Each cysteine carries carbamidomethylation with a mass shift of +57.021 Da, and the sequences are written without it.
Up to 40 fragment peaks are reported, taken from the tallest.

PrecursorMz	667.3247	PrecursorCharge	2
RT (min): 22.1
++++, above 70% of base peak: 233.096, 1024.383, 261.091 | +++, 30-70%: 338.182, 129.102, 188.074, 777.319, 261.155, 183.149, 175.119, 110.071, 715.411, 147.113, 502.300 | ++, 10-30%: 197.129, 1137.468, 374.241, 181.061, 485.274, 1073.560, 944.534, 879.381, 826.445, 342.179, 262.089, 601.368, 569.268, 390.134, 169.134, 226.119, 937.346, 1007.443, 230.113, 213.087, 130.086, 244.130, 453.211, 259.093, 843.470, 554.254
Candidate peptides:
  MEETQNVQLNK	confident, 99%
Mods: none; Matched intensity: 48%; Bond coverage: 9 of 10; Species: Homo sapiens
What each peak is: 129.10 (y1-H2O) | 130.09 (y1-NH3) | 147.11 (y1) | 230.11 (internal TQ) | 233.10 (a2) | 244.13 (y2-NH3) | 259.09 (internal EE) | 261.09 (b2) | 261.16 (y2) | 342.18 (internal QNV) | 374.24 (y3) | 390.13 (b3) | 485.27 (y4-NH3) | 502.30 (y4) | 601.37 (y5) | 715.41 (y6) | 826.45 (y7-NH3) | 843.47 (y7) | 1073.56 (y9)

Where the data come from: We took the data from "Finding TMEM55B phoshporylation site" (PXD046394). Sample from Homo sapiens. The sample: strain: U2OS; material: cells; genotype: TMEM55B wild type-GFP expression (adenovirus); treatment: sodium arsenite; dose: 300 µM; time: 2 h; extract: GFP pull-down, gel band, chymotrypsin digest. The fragmentation method was HCD, and the measurements were made on Orbitrap Fusion Lumos.